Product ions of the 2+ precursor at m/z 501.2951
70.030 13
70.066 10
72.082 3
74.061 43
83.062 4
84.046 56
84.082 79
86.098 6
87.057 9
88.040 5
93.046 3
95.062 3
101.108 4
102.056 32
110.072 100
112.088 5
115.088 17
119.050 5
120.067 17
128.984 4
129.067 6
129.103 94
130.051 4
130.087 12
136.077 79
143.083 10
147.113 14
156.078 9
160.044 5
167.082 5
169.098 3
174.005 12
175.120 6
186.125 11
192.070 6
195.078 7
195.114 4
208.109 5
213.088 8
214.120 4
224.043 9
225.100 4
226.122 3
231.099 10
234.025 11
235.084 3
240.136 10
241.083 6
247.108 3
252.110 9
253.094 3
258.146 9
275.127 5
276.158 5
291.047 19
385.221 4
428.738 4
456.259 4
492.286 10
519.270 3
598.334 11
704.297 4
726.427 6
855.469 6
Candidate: AAALRDKEK (very likely)
Mods: none
Elemental formula: C42H76N14O14
Precursor mass error: +9.1 ppm
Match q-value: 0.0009
Protein: ATP-dependent Clp protease ATP-binding subunit ClpC1 (clpC1, A0R574)
Location: 447-455
Taxon: Mycolicibacterium smegmatis
Neutral mass: 1000.576 Da
Order taken from the database: L4-R5
Fragment annotation: Imm-E-H2O = 84.046 | Imm-K-NH3 = 84.082 | Imm-L/I = 86.098 | Imm-D = 88.040 | Imm-K = 101.108 | Imm-E = 102.056 | Imm-R-NH3 = 112.088 | a2 = 115.088 | y1-H2O = 129.103 | y1-NH3 = 130.087 | b2 = 143.083 | y1 = 147.113 | a3 = 186.125 | b3 = 214.120 | y2-H2O = 258.146 | y2 = 276.158 | parent-H2O++ = 492.286 | y4 = 519.270 | b6 = 598.334 | b7 = 726.427 | b8 = 855.469

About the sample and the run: The biological material was derived from Mycolicibacterium smegmatis MC2 155. Interactome of the ClpC1 unfoldase in Mycolicibacterium smegmatis was profiled by co-immunoprecipitation of FLAG-tagged ClpC1 constructs and LC-MS/MS. Constructs were wild type, a Walker B trap mutant, the N-terminal domain only and the core without the N-terminal domain, with an empty-vector control, in biological triplicates. Conditions of this sample: strain: MC2155; treatment: anti-FLAG co-immunoprecipitation. For digestion, trypsin was used. Mass spectrometer used: Q Exactive.